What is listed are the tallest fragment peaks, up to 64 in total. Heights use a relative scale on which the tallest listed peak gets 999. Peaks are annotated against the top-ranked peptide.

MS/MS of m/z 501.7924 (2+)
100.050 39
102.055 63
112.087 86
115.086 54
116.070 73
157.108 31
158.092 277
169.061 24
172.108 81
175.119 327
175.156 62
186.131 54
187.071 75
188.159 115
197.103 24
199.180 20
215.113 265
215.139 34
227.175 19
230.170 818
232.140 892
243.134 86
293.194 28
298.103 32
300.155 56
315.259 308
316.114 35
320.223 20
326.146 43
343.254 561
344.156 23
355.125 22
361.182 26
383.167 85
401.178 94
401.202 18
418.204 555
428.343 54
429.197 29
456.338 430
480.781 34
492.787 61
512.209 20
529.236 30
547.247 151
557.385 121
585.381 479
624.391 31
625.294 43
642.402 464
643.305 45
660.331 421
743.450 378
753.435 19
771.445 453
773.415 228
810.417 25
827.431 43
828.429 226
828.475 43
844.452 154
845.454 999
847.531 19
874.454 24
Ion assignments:
* 175.119 = y1
* 232.140 = y2
* 361.182 = y3
* 418.204 = y4
* 547.247 = y5
* 660.331 = y6
* 343.254 = b1
* 456.338 = b2
* 585.381 = b3
* 642.402 = b4
* 771.445 = b5
* 157.108 = y1-H2O
* 158.092 = y1-NH3
* 215.113 = y2-NH3
* 344.156 = y3-NH3
* 401.178 = y4-NH3
* 529.236 = y5-H2O
* 643.305 = y6-NH3
* 624.391 = b4-H2O
* 753.435 = b5-H2O
* 315.259 = a1
* 428.343 = a2
* 557.385 = a3
* 743.450 = a5
* 492.787 = prec-H2O^2
* 169.061 = int(EG-H2O)
* 187.071 = int(EG)
* 215.139 = int(LE-CO)
* 243.134 = int(LE)
* 298.103 = int(EGE-H2O)
* 300.155 = int(LEG)
* 316.114 = int(EGE)
* 429.197 = int(LEGE)
* 102.055 = immonium E
* 112.087 = immonium R-NH3
* 230.170 = cleaved tag
ID: (tmt)-LLEGEGR
How sure: near certain, 99%
Matched intensity: 75%; Backbone bonds with an ion: 6 of 6

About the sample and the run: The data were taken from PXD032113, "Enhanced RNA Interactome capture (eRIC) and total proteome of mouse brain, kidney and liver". Material from Mus musculus was analysed. Organ cryosections UV-crosslinked (254 nm) or not, lysed, poly(A) RNPs captured on LNA2.T beads and RNase-eluted; SP3 digestion, TMT10plex labelling, high-pH fractionation; nano-LC C18 on Orbitrap Fusion Lumos, positive DDA. The sample: strain: C57BL/6J; genotype: wild type. Protein cleavage by trypsin. The spectra were recorded on Orbitrap Fusion Lumos.